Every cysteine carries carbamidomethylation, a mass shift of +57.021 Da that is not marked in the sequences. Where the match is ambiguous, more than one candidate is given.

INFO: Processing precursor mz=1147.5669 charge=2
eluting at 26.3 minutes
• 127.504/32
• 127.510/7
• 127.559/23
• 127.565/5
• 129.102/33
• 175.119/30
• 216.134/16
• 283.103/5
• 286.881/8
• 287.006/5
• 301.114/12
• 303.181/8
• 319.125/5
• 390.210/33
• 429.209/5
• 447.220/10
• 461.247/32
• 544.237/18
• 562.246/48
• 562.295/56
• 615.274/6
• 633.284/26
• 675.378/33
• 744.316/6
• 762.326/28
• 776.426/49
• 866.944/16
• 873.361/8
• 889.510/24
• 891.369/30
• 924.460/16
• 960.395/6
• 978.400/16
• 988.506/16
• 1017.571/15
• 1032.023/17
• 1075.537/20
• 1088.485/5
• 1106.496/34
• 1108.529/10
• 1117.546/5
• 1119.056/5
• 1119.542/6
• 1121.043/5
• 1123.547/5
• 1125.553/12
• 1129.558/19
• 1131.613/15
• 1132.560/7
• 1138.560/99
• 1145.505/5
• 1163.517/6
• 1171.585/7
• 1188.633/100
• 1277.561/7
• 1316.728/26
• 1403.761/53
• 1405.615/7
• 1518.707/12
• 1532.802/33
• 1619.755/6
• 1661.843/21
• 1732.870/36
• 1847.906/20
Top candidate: GSSSKDAEESKGNQLTLTASQR
Certainty: 99%
Modifications: none
Molecular formula: C91H156N30O39
Precursor mass error: +2.0 ppm
Matched intensity: 85%
Backbone bonds with an ion: 21 of 21
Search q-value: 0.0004
Source protein: Matrix extracellular phosphoglycoprotein (Mepe, Q8K4L6)
Protein positions: 338-359
Protein's organism: Mus musculus
Precursor neutral mass: 2293.119 Da
Matched peaks: 175.119 -> y1 +R, 303.181 -> y2 +Q, 390.210 -> y3 +S, 461.247 -> y4 +A, 562.295 -> y5 +T, 675.378 -> y6 +L, 776.426 -> y7 +T, 889.510 -> y8 +L, 1017.571 -> y9 +Q, 1131.613 -> y10 +N, 1188.633 -> y11 +G, 1316.728 -> y12 +K, 1403.761 -> y13 +S, 1532.802 -> y14 +E, 1661.843 -> y15 +E, 1732.870 -> y16 +A, 866.944 -> y16++, 1847.906 -> y17 +D, 924.460 -> y17++, 988.506 -> y18++ +K, 1032.023 -> y19++ +S, 1075.537 -> y20++ +S, 1119.056 -> y21++ +S, 319.125 -> b4, 447.220 -> b5 +K, 562.246 -> b6 +D, 633.284 -> b7 +A, 762.326 -> b8 +E, 891.369 -> b9 +E, 978.400 -> b10 +S, 1106.496 -> b11 +K, 1163.517 -> b12 +G, 1277.561 -> b13 +N, 1405.615 -> b14 +Q, 1518.707 -> b15 +L, 1619.755 -> b16 +T, 301.114 -> b4-H2O, 429.209 -> b5-H2O, 544.237 -> b6-H2O, 615.274 -> b7-H2O, 744.316 -> b8-H2O, 873.361 -> b9-H2O, 960.395 -> b10-H2O, 1088.485 -> b11-H2O, 1145.505 -> b12-H2O, 1138.560 -> prec-H2O++, 216.134 -> int. SK

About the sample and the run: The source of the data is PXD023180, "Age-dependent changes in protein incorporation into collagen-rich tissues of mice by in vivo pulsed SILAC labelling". Organism(s): Mus musculus. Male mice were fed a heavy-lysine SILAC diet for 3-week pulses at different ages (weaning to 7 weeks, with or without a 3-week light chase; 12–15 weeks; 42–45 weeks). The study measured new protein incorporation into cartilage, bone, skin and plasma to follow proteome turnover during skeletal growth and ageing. Sample conditions: treatment: pulsed SILAC heavy lysine diet. Digestion: trypsin. Fragmentation by HCD.